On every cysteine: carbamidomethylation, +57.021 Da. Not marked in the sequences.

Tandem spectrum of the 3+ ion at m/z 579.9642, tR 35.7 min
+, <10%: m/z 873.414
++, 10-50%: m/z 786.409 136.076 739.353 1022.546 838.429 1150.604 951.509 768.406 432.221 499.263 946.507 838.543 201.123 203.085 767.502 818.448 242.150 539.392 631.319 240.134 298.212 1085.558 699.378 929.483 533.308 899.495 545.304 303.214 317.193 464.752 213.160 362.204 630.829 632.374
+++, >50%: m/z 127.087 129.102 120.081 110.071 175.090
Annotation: y2 +KR = 303.214, y5 +CFE = 739.353, y6 +V = 838.429, y7 +L = 951.509, y8 +A = 1022.546, y9 +Q = 1150.604, y13++ = 768.406, b2 +AM = 203.085, y10-H2O++ = 630.829, y10-NH3++ = 631.319, a2 = 175.090, immonium F = 120.081
Best match: AMGSLQQALVCFEKR (confidence 0.99)
Explained intensity: 36%; Cleavages seen: 7 of 14; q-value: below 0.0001; Protein's organism: Homo sapiens; Precursor neutral mass: 1736.871 Da

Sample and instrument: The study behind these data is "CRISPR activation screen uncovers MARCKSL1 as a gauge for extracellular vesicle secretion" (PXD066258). Material from Homo sapiens was analysed. TurboID streptavidin pull-down gel bands; reduction, alkylation, in-gel trypsin digestion. The proteins had been digested by trypsin. Ion dissociation was performed by HCD.